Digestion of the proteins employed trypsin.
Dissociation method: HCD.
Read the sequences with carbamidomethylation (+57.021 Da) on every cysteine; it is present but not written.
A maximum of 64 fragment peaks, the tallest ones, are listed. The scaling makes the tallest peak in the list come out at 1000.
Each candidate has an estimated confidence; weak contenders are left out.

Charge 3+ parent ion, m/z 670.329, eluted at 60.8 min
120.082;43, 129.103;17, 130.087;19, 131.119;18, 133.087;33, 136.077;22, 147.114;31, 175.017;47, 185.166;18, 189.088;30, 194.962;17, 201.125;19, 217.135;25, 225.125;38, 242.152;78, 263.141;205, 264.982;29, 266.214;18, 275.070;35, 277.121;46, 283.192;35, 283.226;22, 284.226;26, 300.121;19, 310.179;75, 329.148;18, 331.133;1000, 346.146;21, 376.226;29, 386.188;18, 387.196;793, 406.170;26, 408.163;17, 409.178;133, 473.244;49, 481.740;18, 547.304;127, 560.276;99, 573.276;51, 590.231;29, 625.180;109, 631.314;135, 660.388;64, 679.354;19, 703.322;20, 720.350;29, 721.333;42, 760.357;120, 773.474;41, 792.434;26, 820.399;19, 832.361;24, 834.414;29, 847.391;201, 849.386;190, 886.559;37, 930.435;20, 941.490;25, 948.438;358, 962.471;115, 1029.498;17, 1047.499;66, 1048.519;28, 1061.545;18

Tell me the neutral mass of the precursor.
From (m/z − 1.00728) × 3 we get 2007.965 Da.

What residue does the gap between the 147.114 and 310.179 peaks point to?
They sit 163.065 apart, and that matches tyrosine (Y) (residue mass 163.063).

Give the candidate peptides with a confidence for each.
  LQEAMFELVTSEASYYK | high, 99%

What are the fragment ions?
{"948.438": "y8", "847.391": "y7", "849.386": "b7", "631.314": "y5", "760.357": "y6", "962.471": "b8", "560.276": "y4", "242.152": "b2", "310.179": "y2", "1047.499": "y9", "573.276": "b5", "473.244": "y3", "120.082": "imm. F", "225.125": "b2-NH3", "147.114": "y1", "720.350": "b6", "832.361": "b7-NH3", "136.077": "imm. Y", "703.322": "b6-NH3", "930.435": "y8-H2O", "130.087": "y1-NH3", "1061.545": "b9", "329.148": "internal-QEA", "1029.498": "y9-H2O", "129.103": "y1-H2O", "408.163": "internal-MFE"}

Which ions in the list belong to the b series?
b2, b5, b6, b7, b8 and b9.

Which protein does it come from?
Ephexin-1 (NGEF, Q8N5V2), residues 274 to 290.

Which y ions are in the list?
y1, y2, y3, y4, y5, y6, y7, y8 and y9.